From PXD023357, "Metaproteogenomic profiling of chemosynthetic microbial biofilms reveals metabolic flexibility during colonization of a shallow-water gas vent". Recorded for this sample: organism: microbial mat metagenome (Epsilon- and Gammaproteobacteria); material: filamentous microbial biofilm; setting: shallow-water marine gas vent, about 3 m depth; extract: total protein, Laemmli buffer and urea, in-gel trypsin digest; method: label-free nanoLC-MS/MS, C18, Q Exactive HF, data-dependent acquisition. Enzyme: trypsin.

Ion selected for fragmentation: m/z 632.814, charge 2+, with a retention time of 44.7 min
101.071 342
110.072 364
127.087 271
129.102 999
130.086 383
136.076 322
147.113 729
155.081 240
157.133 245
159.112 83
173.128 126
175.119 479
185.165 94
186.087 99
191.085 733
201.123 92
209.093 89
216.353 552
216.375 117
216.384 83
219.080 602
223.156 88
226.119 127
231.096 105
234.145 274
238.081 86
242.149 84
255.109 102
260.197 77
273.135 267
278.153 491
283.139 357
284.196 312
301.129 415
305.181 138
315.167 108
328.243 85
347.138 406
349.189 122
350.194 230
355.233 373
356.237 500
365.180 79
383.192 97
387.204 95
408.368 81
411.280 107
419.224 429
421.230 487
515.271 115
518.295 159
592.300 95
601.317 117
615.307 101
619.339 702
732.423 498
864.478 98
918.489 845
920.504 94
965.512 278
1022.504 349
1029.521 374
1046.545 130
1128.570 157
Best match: M(ox)AQGEISINASK (prob. 0.99)
Intensity explained: 48% | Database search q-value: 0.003
Fragment annotation:
147.113: y1
234.145: y2
305.181: y3
419.224: y4
619.339: y6
732.423: y7
918.489: y9
1046.545: y10
219.080: b2
347.138: b3
129.102: y1-18
130.086: y1-17
1029.521: y10-17
155.081: b2-64
283.139: b3-64
191.085: a2
315.167: internal SIN
101.071: immonium Q